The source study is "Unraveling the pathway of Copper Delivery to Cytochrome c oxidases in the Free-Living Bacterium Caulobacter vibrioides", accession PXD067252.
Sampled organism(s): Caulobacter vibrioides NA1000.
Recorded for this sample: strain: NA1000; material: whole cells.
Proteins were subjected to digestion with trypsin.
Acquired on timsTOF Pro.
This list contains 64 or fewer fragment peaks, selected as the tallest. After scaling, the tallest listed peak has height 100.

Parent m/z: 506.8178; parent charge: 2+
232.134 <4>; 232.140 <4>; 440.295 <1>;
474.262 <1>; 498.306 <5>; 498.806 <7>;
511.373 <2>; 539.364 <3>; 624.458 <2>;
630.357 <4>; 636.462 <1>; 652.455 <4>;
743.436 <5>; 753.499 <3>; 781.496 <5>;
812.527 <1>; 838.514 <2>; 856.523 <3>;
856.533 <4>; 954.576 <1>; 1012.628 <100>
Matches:
  RLLGVLEGR [99%]
Modifications: none
Formula: C44H81N15O12
Error: +2.1 ppm
Backbone bonds with an ion: 8 of 8
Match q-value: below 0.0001
From protein: Glutathione S-transferase (CCNA_01376, A0A0H3C976)
Position in protein: 159-167
Observed mass: 1011.621 Da
Fragment assignments: 232.140 is y2, 474.262 is y4, 630.357 is y6, 743.436 is y7, 856.523 is y8, 440.295 is b4, 539.364 is b5, 652.455 is b6, 781.496 is b7, 838.514 is b8, 511.373 is a5, 624.458 is a6, 753.499 is a7, 498.306 is parent-NH3^2, 1012.628 is parent